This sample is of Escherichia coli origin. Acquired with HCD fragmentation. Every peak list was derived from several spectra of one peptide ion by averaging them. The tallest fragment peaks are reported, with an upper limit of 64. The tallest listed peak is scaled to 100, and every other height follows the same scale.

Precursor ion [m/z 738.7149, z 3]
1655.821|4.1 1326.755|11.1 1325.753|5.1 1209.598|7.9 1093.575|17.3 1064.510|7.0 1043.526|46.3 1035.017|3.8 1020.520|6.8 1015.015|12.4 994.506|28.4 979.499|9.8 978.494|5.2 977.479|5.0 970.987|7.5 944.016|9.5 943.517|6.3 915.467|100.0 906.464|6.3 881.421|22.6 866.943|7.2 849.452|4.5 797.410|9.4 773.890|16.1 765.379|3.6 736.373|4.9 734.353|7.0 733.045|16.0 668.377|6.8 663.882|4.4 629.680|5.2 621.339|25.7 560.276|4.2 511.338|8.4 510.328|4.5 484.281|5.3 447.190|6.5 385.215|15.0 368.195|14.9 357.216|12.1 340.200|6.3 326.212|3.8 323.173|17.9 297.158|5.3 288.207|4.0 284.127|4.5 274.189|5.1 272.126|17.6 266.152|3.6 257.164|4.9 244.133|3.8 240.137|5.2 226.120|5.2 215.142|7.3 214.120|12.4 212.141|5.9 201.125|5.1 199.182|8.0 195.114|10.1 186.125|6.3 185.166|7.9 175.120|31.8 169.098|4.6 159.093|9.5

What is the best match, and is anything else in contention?
KGAQPSVPWREEIDAFLDR
Est. probability: 99%
Other candidates: none close

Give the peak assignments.
159.093 W immonium, 169.098 b2-NH3, 175.120 y1, 186.125 b2, 226.120 int(QP), 240.137 b3-NH3, 257.164 b3, 297.158 int(AQP), 368.195 b4-NH3, 621.339 y5, 668.377 b7, 733.045 p-NH3+++, 736.373 y6, 765.379 y12-NH3++, 773.890 y12++, 797.410 b14++, 849.452 y7, 866.943 y14++, 906.464 b16++, 915.467 y15++, 970.987 y16-NH3++, 978.494 y8, 979.499 y16++, 1015.015 y17++, 1020.520 b18++, 1035.017 y18-NH3++, 1043.526 y18++

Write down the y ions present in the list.
y1, y5, y6, y7, y8, y12, y14, y15, y16, y17 and y18.

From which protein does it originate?
Ribokinase (rbsK, P0A9J6), residues 289 to 307.

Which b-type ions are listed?
b2, b3, b7, b14, b16 and b18.

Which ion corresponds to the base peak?
It is y15++ at m/z 915.467: the last 15 residues (PSVPWREEIDAFLDR), charge 2+.